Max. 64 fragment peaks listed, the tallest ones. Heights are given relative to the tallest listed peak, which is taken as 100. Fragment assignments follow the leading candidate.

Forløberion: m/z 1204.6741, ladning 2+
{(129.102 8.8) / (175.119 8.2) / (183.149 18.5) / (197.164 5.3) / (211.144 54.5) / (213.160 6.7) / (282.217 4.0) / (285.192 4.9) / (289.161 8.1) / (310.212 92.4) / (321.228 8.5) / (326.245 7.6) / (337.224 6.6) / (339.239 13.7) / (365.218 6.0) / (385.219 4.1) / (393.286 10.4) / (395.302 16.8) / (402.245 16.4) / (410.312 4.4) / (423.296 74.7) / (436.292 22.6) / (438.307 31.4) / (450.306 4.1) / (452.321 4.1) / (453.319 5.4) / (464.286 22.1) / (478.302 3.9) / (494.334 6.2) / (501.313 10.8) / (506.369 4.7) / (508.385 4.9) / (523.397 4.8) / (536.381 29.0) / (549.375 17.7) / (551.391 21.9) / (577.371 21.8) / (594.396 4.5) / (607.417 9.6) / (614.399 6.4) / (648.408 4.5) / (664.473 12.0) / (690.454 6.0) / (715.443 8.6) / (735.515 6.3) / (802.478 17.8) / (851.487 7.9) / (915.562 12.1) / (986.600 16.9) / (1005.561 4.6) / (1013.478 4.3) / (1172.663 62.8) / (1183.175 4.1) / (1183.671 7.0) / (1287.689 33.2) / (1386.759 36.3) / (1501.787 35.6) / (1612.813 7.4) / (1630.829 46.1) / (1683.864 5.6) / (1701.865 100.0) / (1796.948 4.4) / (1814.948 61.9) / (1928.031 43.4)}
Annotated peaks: y1 +R 175.119, y2 +N 289.161, y3 +L 402.245, y4 +V 501.313, y5 +L 614.399, y6 +T 715.443, y7 +S 802.478, y8 +L 915.562, y9 +A 986.600, y11 +GE 1172.663, y12 +D 1287.689, y13 +V 1386.759, y14 +D 1501.787, y15 +E 1630.829, y16 +A 1701.865, y17 +I 1814.948, y18 +I 1928.031, b5 594.396, y3-NH3 385.219, y15-H2O 1612.813, y16-H2O 1683.864, y17-H2O 1796.948, b3-NH3 365.218, b4-NH3 464.286, b5-NH3 577.371, b6-NH3 690.454, b9-NH3 1005.561, internal PL-CO 183.149, internal PL 211.144, internal LV 213.160, internal PLV 310.212, internal LVI 326.245, internal PLVI 423.296, internal PLVII 536.381, internal PLVIIA 607.417
Best hit: [Carbamyl]-KPLVIIAEDVDGEALSTLVLNR
Confidence: near certain
Also possible: -
Intensity explained: 78% | Bond coverage: 17 of 21 | Residues whose order the peaks leave open: K1-V4, G12-E13

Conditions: Source species: Homo sapiens. Conditions of this sample: clinical group: histologically normal; time: adult; material: CD4+ T cells; extract: basic reversed-phase peptide fractionation; method: basic reversed-phase fractionation, LTQ Orbitrap Elite; fraction: 15. enzyme=trypsin. Acquired with HCD fragmentation.